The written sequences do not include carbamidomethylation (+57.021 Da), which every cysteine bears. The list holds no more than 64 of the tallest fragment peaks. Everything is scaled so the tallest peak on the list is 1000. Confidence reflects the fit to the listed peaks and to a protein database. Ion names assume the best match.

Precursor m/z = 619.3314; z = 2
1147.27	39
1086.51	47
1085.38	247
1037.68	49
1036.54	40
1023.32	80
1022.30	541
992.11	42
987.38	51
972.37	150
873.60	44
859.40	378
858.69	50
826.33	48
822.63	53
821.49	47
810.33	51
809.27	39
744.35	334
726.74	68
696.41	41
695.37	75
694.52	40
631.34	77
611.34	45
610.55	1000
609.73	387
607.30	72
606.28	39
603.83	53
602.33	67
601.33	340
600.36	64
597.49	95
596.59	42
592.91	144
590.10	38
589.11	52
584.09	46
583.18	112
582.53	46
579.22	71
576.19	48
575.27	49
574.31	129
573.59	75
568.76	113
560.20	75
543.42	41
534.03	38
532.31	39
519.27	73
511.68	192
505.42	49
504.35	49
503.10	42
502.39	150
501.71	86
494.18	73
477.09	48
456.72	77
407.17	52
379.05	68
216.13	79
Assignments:
* 216.13 = b2
* 379.05 = b3
* 477.09 = b4-NH3
* 494.18 = b4
* 502.39 = y4
* 511.68 = y8^2+
* 568.76 = y9^2+
* 579.22 = a5
* 589.11 = b5-H2O
* 607.30 = b5
* 610.55 = precursor-H2O^2+
* 631.34 = y5
* 744.35 = y6
* 859.40 = y7
* 972.37 = b8
* 1022.30 = y8
* 1023.32 = y8 13C
* 1085.38 = b9
* 1086.51 = b9 13C
Best hit: TNYDIEHVIK(+6.02) [99%]
Modified residues: a heavy SILAC label on K10
Chemical formula: C49[13C]6H86N14O18
Precursor mass error: +3.0 ppm
Share of listed intensity explained: 54%
Backbone bonds with an ion: 8 of 9
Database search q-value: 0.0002
Species: Mus musculus
Precursor neutral mass: 1236.648 Da

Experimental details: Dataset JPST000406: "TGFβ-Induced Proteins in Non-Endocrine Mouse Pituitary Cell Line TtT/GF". Sample source (organism): Mus musculus. TtT/GF cells SILAC-labelled (light Arg/Lys vs 13C6 Arg/Lys); vehicle (light) mixed with TGFβ or SB431542 (heavy) samples; proteins fractionated into about 24 fractions; LC-MS/MS on LTQ Orbitrap. Recorded for this sample: strain: TtT/GF; material: cultured cells; silac mix: vehicle (light) and SB431542 TGFβ receptor I inhibitor (heavy); fraction: fraction 9. Enzyme used for proteolysis: trypsin. The data come from LTQ Orbitrap. Fragment masses are of low resolution, good to about 0.5 m/z.